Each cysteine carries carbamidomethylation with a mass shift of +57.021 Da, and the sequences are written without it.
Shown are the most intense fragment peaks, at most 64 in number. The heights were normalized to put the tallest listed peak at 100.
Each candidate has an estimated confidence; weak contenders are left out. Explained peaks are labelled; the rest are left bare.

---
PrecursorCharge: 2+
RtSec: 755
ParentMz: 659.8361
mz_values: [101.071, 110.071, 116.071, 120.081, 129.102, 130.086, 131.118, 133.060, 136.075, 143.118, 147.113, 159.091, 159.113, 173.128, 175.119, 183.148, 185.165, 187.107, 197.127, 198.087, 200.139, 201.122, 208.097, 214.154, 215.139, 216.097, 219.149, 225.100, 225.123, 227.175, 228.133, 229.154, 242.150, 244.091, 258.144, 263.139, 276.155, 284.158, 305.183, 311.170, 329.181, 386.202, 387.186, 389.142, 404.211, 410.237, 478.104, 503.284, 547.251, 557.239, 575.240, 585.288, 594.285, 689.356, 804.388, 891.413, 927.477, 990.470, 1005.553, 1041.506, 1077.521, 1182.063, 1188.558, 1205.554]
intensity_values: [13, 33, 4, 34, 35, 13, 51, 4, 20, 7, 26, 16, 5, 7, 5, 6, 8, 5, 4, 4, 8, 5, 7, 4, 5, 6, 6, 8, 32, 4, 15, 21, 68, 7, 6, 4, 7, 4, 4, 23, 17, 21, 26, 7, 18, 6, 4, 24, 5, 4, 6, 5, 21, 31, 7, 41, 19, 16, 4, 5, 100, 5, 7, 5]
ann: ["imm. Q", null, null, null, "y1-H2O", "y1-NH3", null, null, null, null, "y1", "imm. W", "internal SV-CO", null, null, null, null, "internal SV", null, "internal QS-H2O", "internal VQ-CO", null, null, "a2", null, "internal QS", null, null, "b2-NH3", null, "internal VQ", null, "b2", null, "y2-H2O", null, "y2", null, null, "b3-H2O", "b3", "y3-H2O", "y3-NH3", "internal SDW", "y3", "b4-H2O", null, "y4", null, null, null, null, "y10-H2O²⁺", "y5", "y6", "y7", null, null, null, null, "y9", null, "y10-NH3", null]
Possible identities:
  IQSVSDWVQEK (99%)
PTMs: none | Elemental formula: C58H91N15O20 | Calculated monoisotopic mass: 1317.6565 Da | Precursor mass error: +0.9 ppm | Explained intensity: 65% | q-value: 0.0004 | From protein: Luminal-binding protein 1 (bip1-1, Q556U6) | Organism: Dictyostelium discoideum | Measured neutral mass: 1317.658 Da | Order taken from the database: I1-Q2

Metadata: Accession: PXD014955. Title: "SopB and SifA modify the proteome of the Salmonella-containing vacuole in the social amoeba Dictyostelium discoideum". Species in the dataset: Dictyostelium discoideum and Salmonella enterica subsp. enterica serovar Typhimurium str. 14028S. Proteolysis was carried out with trypsin. Fragmentation by HCD; spectra measured on Q Exactive.